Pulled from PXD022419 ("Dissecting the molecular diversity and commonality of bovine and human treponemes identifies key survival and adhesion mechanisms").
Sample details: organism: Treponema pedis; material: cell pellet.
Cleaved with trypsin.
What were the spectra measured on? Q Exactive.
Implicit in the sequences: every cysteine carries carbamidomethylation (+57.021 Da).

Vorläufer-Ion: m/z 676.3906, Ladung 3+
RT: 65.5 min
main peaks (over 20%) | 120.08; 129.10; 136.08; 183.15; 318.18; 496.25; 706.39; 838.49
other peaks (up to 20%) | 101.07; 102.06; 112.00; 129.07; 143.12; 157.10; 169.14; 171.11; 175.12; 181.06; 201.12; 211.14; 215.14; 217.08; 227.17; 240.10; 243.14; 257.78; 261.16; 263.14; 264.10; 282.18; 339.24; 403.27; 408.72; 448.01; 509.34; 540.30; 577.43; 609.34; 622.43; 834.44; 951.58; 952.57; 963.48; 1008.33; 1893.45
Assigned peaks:
immonium Q	101.07
immonium E	102.06
immonium Y	136.08
a2	143.12
b2	171.11
y1	175.12
internal-PI-CO	183.15
internal-PI	211.14
internal-IT	215.14
internal-TD	217.08
internal-II	227.17
internal-LE	243.14
b3-NH3	282.18
y7-H2O(2+)	408.72
y4	496.25
b5	509.34
internal-PIITD	540.30
y5	609.34
b6	622.43
y6	706.39
y7	834.44
b8	838.49
b9	951.58
y8	963.48
Best match: GLKPIITDLLEQPIGTYR
Reliability: 0.99
Modifications: none
Formula: C93H155N23O27
Bonds covered: 11 of 17
Protein match: NHL repeat-containing protein (TPE_1926, S5ZVR2)
Residues: 633-650
Measured neutral mass: 2026.150 Da
Order not shown by the fragments: G1-L2, K3-I5, T7-D8, G15-Y17